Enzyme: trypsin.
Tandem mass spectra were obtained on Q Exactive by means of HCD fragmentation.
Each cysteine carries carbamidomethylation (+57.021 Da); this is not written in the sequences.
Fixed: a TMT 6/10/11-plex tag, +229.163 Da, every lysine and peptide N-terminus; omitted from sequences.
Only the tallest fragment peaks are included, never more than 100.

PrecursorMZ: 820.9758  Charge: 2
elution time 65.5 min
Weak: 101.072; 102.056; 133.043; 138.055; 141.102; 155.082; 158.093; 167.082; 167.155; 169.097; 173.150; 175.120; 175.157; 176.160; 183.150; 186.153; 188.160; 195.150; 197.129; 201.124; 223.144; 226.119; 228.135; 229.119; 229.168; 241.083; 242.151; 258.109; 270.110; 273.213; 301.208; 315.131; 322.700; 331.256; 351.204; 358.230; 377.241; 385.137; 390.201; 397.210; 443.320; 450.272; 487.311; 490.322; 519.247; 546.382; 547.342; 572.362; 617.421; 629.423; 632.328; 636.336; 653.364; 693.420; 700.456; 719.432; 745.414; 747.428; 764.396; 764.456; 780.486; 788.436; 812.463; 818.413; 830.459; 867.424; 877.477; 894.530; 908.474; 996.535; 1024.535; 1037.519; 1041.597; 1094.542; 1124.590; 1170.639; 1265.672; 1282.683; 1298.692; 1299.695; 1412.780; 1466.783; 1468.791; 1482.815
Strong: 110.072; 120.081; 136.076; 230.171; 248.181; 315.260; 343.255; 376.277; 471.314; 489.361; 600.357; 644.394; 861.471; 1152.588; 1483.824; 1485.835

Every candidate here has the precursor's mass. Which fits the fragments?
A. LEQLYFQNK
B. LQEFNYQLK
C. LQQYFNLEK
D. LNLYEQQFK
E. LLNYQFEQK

Final answer: B, LQEFNYQLK.

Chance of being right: 0.99
Annotated peaks: 101.072 -> immonium Q, 102.056 -> immonium E, 120.081 -> immonium F, 136.076 -> immonium Y, 230.171 -> cleaved tag, 315.260 -> a1, 343.255 -> b1, 376.277 -> y1, 443.320 -> a2, 471.314 -> b2, 489.361 -> y2, 572.362 -> a3, 600.357 -> b3, 617.421 -> y3, 719.432 -> a4, 747.428 -> b4, 780.486 -> y4, 812.463 -> precursor-NH3++, 861.471 -> b5, 894.530 -> y5, 996.535 -> a6, 1024.535 -> b6, 1041.597 -> y6, 1124.590 -> a7, 1152.588 -> b7, 1170.639 -> y7, 1265.672 -> b8, 1298.692 -> y8, 1299.695 -> y8 isotope